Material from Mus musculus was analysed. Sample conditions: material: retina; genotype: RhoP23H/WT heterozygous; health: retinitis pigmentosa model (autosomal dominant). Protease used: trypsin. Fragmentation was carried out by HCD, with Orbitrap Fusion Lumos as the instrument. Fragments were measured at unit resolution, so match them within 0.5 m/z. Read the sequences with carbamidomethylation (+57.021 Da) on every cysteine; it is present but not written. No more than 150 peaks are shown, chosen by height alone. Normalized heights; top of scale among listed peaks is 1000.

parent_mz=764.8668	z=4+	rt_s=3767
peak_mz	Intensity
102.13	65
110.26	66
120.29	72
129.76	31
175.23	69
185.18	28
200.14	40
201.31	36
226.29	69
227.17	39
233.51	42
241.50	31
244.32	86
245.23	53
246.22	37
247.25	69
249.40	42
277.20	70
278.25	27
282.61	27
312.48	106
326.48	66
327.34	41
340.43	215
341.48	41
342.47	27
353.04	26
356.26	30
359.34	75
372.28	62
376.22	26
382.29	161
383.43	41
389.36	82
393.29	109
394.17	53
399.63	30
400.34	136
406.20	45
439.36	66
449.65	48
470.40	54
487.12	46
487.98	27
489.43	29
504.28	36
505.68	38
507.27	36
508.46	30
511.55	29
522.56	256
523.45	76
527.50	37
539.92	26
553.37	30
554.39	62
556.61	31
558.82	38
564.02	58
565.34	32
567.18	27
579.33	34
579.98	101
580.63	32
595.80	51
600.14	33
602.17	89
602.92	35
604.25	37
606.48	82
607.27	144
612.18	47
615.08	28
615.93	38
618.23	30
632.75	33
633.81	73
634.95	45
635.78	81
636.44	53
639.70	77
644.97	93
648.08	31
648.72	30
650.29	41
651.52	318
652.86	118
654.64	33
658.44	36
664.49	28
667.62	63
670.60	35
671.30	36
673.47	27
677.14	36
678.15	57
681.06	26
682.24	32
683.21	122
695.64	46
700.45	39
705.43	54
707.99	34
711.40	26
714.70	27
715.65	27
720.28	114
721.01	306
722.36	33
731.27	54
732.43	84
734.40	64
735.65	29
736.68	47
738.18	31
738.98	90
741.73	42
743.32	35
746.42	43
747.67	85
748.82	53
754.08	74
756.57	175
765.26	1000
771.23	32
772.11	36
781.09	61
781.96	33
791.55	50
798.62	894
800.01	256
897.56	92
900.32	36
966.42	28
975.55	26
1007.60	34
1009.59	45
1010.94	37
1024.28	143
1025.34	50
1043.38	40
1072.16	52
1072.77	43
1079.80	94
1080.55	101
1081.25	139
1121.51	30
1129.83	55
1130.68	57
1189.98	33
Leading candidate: LMHPQPEDPAKESVQDENLVFEEFAR via the M+1 peak
Reliability: tentative, 45%
Other possibilities: LMHPQPEDPAKESVQDEN(deam)LVFEEFAR [doubtful, 15%]; LMHPQPEDPAKESVQ(deam)DENLVFEEFAR [doubtful, 10%]
Measured neutral mass: 3055.438 Da (M+1 peak)
Fragment assignments (first sequence):
- y1, 175.23
- y3, 393.29
- y4, 522.56
- y5, 651.52
- y7, 897.56
- b3, 382.29
- b5, 607.27
- b17+++, 644.97
- y6 or y13++, 798.62
- Imm-H, 110.26
- Imm-F, 120.29
- b3 isotope, 383.43
- y4 isotope, 523.45